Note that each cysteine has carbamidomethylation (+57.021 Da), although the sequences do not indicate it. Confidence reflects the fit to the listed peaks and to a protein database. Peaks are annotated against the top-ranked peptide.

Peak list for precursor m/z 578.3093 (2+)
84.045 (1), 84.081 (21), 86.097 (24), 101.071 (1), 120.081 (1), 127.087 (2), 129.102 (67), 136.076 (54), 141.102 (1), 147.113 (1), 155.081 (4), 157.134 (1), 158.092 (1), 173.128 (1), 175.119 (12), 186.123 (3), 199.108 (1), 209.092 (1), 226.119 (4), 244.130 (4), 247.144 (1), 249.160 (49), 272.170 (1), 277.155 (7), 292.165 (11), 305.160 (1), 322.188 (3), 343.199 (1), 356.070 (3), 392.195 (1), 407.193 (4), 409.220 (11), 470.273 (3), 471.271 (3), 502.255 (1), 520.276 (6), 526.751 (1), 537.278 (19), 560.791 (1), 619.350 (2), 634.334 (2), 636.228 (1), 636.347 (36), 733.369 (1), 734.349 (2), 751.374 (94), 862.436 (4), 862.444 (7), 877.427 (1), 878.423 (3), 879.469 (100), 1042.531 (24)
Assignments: 84.05 Q-NH3 immonium, 84.08 K-NH3 immonium, 86.10 L/I immonium, 101.07 Q immonium, 120.08 F immonium, 136.08 Y immonium, 158.09 y1-NH3+, 175.12 y1+, 244.13 int. KD, 249.16 a2+, 277.16 b2+, 292.17 int. YK, 305.16 y2-NH3+, 322.19 y2+, 343.20 int. KDV, 392.20 y3-NH3+, 407.19 int. YKD, 409.22 y3+, 520.28 b4+, 537.28 y4+, 619.35 b5+, 636.35 y5+, 733.37 y6-H2O+, 734.35 y6-NH3+, 751.37 y6+, 862.44 y7-NH3+, 879.47 y7+, 1042.53 y8+
Putative peptide: LYKDVQSFR
Certainty: high
Other possibilities: none
Calculated mass: 1154.6084 Da; Error: -3.8 ppm; Share of listed intensity explained: 82%; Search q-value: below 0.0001; Precursor neutral mass: 1154.604 Da; Order taken from the database: none

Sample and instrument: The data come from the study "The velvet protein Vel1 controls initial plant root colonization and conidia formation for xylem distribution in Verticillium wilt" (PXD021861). Biological source: Verticillium dahliae JR2. Sample details: strain: JR2; material: mycelium; medium: potato dextrose medium; time: 72 h growth; extract: GFP-Trap affinity pull-down. The proteins were cleaved with trypsin. The mass spectrometer was Q Exactive HF. Fragments with a clear isotope pattern were recalculated as singly charged ions.